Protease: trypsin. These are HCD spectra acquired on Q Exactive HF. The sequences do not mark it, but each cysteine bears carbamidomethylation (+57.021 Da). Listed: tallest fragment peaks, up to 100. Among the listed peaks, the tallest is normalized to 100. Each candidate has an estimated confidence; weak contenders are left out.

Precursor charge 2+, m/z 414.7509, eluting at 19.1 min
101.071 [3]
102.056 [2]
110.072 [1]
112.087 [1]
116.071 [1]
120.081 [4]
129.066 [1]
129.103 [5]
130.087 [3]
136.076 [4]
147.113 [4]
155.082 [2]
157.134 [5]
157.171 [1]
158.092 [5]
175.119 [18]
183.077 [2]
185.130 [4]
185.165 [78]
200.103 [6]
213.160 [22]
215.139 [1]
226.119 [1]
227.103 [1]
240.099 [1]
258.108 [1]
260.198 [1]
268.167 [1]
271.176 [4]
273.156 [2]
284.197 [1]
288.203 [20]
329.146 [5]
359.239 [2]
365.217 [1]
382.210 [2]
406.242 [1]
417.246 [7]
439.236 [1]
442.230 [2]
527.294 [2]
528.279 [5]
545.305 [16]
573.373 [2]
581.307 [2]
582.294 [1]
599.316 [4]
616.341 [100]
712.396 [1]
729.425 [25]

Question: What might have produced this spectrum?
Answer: VLAQEIR
Match confidence: 99%
Other contenders: -

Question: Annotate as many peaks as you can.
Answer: 101.071 (Imm-Q) | 102.056 (Imm-E) | 112.087 (Imm-R-NH3) | 157.134 (internal LA-CO) | 158.092 (y1-NH3) | 175.119 (y1) | 185.130 (internal LA) | 185.165 (a2) | 200.103 (internal AQ) | 213.160 (b2) | 240.099 (internal QE-H2O) | 258.108 (internal QE) | 271.176 (y2-NH3) | 273.156 (y4++) | 284.197 (b3) | 288.203 (y2) | 329.146 (internal AQE) | 365.217 (y6++) | 417.246 (y3) | 442.230 (internal LAQE) | 527.294 (y4-H2O) | 528.279 (y4-NH3) | 545.305 (y4) | 599.316 (y5-NH3) | 616.341 (y5) | 712.396 (y6-NH3) | 729.425 (y6)